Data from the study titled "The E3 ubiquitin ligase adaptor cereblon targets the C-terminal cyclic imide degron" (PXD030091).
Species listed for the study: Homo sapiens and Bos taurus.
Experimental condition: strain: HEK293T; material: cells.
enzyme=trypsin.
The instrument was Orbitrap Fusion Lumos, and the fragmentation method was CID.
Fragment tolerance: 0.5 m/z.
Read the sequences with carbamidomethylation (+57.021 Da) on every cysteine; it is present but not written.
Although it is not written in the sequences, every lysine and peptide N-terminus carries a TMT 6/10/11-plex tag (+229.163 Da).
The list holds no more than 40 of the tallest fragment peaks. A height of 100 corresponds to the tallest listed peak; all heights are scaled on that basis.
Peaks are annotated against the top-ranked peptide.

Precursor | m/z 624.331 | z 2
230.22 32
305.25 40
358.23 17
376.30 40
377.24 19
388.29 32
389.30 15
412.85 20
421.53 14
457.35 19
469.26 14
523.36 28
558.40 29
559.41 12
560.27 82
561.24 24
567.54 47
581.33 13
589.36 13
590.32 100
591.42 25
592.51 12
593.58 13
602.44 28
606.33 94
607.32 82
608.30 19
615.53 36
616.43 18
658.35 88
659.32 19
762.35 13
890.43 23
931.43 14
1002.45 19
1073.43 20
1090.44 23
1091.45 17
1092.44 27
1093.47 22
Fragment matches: {"388.29": "y4", "590.32": "y6 +TT", "762.35": "y8 +GD", "890.43": "y9 +Q", "358.23": "b1 +Q", "658.35": "b4 +QGD", "931.43": "b7 +TTA", "1002.45": "b8 +A", "1073.43": "b9 +A", "469.26": "b2-NH3", "615.53": "precursor-H2O++", "591.42": "y6 isotope", "659.32": "b4 isotope"}
Best match: QQGDTTAAAR
Match confidence: 0.99
Molecular formula: C47[13C]4H87N16[15N]O19; Calculated mass: 1246.6469 Da; Share of listed intensity explained: 34%; Bonds covered: 7 of 9; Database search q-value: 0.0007; Protein's organism: Homo sapiens